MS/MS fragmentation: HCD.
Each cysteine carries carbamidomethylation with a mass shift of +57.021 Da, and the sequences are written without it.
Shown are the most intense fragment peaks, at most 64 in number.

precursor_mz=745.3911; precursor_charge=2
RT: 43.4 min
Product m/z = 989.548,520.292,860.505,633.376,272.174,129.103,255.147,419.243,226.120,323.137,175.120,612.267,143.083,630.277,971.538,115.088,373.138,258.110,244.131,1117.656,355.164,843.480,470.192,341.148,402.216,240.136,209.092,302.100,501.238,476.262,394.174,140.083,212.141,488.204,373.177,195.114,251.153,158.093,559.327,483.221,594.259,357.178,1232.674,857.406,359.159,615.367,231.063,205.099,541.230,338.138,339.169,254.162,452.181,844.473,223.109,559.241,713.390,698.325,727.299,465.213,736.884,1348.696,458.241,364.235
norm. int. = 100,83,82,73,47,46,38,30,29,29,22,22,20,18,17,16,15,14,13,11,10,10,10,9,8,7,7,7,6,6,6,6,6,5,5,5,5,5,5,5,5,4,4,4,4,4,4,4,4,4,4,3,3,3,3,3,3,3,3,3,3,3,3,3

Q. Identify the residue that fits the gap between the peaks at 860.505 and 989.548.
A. The residue matching the gap of 129.043 is glutamate (E), residue mass 129.043.

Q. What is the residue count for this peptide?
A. It has 13 residues.

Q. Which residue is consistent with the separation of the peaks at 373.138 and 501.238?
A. Here the gap is 128.100, a match for lysine (K) with its residue mass of 128.095.

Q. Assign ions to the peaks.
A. 115.088 [a2], 143.083 [b2], 158.093 [y1-NH3], 175.120 [y1], 231.063 [int(DD)], 244.131 [int(DK)], 254.162 [y2-H2O], 255.147 [y2-NH3], 258.110 [b3], 272.174 [y2], 302.100 [int(ADD)], 339.169 [int(ENL-H2O)], 355.164 [int(DKE-H2O)], 357.178 [int(ENL)], 359.159 [int(DDK)], 373.138 [b4], 373.177 [int(DKE)], 402.216 [y3-NH3], 419.243 [y3], 483.221 [b5-H2O], 488.204 [int(DDKE)], 501.238 [b5], 520.292 [y4], 559.327 [y9++], 612.267 [b6-H2O], 615.367 [y5-H2O], 630.277 [b6], 633.376 [y5], 727.299 [b7-NH3], 736.884 [parent-NH3++], 843.480 [y7-NH3], 857.406 [b8], 860.505 [y7], 971.538 [y8-H2O], 989.548 [y8], 1232.674 [y10]

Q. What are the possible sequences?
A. AADDKENLITFPR - very high, 99%

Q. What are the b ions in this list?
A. b2, b3, b4, b5, b6 and b8.

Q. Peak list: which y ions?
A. y1, y2, y3, y4, y5, y7, y8, y9 and y10.